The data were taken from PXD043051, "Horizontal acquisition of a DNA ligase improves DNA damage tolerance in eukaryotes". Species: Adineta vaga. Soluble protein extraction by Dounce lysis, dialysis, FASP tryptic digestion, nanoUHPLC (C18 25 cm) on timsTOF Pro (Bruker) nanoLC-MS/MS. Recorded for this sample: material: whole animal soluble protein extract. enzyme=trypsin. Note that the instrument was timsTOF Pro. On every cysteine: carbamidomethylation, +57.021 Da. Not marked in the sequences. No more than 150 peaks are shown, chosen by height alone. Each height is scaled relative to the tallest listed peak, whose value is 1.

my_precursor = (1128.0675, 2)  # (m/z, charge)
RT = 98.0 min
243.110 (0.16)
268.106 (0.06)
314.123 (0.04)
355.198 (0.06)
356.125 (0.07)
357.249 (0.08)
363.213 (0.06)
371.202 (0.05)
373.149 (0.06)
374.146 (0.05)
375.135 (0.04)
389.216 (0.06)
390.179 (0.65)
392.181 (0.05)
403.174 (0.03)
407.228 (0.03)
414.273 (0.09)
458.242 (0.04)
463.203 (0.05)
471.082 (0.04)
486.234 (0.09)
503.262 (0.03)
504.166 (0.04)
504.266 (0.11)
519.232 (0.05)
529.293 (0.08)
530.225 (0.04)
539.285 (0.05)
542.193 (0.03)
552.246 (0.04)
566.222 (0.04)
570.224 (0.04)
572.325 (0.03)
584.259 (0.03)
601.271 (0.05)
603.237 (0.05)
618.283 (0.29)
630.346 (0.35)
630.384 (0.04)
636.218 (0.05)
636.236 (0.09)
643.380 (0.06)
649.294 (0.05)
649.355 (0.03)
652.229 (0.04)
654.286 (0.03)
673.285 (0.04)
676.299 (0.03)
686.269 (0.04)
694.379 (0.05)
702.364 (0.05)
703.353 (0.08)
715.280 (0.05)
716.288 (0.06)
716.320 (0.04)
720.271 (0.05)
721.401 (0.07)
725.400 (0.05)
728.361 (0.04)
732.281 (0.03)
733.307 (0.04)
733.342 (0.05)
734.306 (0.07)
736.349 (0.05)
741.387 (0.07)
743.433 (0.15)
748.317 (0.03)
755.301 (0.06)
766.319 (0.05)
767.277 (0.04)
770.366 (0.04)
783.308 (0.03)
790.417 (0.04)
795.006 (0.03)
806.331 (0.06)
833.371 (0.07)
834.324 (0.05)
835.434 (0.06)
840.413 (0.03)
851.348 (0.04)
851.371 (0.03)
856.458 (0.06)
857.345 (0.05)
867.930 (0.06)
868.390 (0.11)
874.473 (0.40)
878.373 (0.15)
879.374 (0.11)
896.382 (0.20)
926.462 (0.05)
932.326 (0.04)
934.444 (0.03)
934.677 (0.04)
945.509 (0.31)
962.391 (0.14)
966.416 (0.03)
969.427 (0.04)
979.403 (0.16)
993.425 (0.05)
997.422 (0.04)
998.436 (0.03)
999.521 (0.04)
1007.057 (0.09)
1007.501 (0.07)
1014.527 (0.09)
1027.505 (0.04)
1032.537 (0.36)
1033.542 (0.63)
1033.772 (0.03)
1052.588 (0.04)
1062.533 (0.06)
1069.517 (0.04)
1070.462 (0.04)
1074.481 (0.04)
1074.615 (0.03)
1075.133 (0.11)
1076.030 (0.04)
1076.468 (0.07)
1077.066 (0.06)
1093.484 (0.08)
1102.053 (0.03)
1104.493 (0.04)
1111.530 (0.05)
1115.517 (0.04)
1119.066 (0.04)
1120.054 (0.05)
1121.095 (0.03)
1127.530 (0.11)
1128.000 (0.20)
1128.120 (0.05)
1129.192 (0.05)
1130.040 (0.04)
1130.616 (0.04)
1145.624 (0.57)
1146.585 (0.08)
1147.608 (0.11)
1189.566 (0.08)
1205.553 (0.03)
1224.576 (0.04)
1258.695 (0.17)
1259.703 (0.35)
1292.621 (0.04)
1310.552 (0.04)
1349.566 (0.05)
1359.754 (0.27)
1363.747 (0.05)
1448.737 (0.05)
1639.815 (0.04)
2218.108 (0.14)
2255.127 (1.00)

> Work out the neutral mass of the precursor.
2254.120 Da, from (m/z − 1.00728) × 2.

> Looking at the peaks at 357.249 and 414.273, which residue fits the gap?
The spacing comes out at 57.024. That corresponds to glycine (G), residue mass 57.021.

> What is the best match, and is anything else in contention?
NQFIDDYTLLSAMITDGPLK
Probability: 99%

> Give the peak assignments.
243.110 = b2, 357.249 = y3, 373.149 = b3-NH3, 389.216 = internal QFI, 390.179 = b3, 414.273 = y4, 486.234 = b4-NH3, 503.262 = b4, 529.293 = y5, 601.271 = b5-NH3, 618.283 = b5, 630.346 = y6, 716.288 = b6-NH3, 733.307 = b6, 743.433 = y7, 856.458 = y8-H2O, 867.930 = y16-H2O++, 868.390 = a7, 874.473 = y8, 878.373 = b7-H2O, 879.374 = b7-H2O M+1, 896.382 = b7, 945.509 = y9, 969.427 = a8, 979.403 = b8-H2O, 997.422 = b8, 1014.527 = y10-H2O, 1032.537 = y10, 1062.533 = y19-NH3++, 1093.484 = b9-NH3, 1119.066 = parent-H2O++, 1145.624 = y11, 1258.695 = y12, 1292.621 = b11-H2O, 1359.754 = y13, 2255.127 = parent

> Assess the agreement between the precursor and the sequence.
Taking 1128.0668 as the calculated m/z, the error equals +0.6 ppm.

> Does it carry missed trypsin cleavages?
No missed cleavages.

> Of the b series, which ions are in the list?
b2, b3, b4, b5, b6, b7 and b8.